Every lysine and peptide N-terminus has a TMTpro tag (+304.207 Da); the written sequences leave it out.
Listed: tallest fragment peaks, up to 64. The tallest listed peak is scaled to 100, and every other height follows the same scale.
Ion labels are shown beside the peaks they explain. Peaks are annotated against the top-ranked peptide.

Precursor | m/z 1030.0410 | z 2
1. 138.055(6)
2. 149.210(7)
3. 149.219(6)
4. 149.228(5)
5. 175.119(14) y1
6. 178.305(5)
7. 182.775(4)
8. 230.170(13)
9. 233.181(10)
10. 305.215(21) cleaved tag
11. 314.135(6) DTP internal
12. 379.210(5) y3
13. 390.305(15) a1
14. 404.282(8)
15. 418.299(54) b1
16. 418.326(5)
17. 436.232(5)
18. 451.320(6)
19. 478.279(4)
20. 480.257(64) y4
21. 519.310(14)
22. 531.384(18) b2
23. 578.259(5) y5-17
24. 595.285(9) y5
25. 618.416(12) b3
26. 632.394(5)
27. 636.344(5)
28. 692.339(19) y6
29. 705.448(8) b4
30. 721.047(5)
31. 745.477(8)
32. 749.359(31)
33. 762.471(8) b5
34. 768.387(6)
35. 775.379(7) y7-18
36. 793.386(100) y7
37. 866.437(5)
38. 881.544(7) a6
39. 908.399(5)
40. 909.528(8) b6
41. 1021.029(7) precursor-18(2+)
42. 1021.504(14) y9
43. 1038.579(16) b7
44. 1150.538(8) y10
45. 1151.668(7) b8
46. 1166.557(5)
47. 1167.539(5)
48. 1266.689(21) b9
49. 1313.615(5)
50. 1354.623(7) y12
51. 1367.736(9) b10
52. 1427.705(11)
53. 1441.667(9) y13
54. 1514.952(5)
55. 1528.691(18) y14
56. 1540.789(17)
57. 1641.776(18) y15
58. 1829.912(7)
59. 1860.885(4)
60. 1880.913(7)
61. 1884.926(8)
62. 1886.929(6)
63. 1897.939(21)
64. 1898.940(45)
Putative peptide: LLSSGFEIDTPDTFGR (prob. 0.99)
Elemental formula: C86[13C]7H144N20[15N]2O30; Calculated monoisotopic mass: 2058.0594 Da; Intensity explained: 62%; Measured neutral mass: 2058.067 Da

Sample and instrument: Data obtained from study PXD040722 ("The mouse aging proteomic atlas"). The material is from Mus musculus. Experimental condition: strain: C57BL/6J; genotype: wild type; mixed in run: ages 6, 15, 24 and 30 months. The protease here was trypsin. The instrument in this experiment was Orbitrap Fusion Lumos.